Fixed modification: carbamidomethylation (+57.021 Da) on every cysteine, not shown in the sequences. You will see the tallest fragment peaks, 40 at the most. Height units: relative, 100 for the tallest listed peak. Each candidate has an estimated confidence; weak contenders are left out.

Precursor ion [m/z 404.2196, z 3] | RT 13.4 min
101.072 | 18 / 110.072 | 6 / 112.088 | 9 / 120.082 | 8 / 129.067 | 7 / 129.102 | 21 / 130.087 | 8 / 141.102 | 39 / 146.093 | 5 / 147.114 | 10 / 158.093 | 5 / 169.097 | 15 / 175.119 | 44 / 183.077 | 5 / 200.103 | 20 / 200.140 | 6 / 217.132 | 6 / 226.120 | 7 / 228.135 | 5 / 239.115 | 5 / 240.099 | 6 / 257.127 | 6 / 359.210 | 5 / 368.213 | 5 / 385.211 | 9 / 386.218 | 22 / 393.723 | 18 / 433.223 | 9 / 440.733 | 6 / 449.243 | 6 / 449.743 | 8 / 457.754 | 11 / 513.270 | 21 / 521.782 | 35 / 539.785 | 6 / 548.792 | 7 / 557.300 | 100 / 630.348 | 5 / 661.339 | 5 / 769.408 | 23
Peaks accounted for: 175.119 y1 | 386.218 y3 | 393.723 y6++ | 457.754 y7++ | 521.782 y8++ | 557.300 y9++ | 169.097 b2 | 158.093 y1-NH3 | 769.408 y6-NH3 | 385.211 y6-NH3++ | 449.243 y7-NH3++ | 513.270 y8-NH3++ | 548.792 y9-NH3++ | 141.102 a2 | 200.103 int. AQ | 226.120 int. QP | 257.127 int. QQ | 101.072 immonium Q | 112.088 immonium R-NH3 | 120.082 immonium F
Best candidate: PAQQPFRPNR
Match confidence: 99%
Other possibilities: none found
Error: +0.2 ppm
Cleavages seen: 6 of 9
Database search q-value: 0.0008
From protein: Zona pellucida sperm-binding protein 3 (LOC100380781, A0A1S3KPB9)
Position in protein: 31-40
Measured neutral mass: 1209.637 Da

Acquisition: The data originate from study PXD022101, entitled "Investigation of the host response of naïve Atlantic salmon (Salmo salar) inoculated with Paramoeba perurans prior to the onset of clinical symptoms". organism=Salmo salar. Digestion protease: trypsin. Acquisition: HCD on Q Exactive.